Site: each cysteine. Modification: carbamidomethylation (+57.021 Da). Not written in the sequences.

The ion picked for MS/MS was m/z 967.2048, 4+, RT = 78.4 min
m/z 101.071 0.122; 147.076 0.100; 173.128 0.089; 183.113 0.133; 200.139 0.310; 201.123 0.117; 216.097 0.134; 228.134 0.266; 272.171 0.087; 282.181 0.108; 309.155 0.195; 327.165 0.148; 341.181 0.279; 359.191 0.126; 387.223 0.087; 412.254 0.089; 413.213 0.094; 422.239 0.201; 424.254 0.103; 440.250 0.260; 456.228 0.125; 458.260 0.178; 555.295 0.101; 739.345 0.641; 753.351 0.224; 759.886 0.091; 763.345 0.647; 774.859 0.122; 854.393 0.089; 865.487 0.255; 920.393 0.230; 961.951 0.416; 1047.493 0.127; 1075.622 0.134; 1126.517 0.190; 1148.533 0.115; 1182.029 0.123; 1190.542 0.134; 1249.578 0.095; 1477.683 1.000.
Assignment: QVPVMQGTGMQGASIQGGSQPGGFSPGQNQVTPQDHEK as its M+1 isotope (0.80)
Peak labels: 101.071 a1+, 173.128 internal SI-CO, 183.113 internal SI-H2O, 200.139 a2+, 201.123 internal SI, 216.097 internal SQ, 228.134 b2+, 309.155 internal TPQ-H2O, 327.165 internal TPQ, 413.213 y3+, 424.254 b4+, 456.228 internal PVMQ, 555.295 b5+, 753.351 y6+, 854.393 y7+, 961.951 y18++, 1126.517 y22++, 1182.029 y23-NH3++, 1190.542 y23++
Apparently also in the isolation window: VSLSAPMTTNGLPESTDSK [z=2] - 387.223 b4+, 458.260 b5+, 763.345 y7+, 1047.493 y10+, 1148.533 y11+, 1477.683 y14+

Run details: The sample derives from Homo sapiens. Sample conditions: method: strong cation exchange fractionation; extract: strong cation exchange peptide fraction; fraction: SCX fraction 3. Enzyme: trypsin. MS2 fragmentation method: HCD.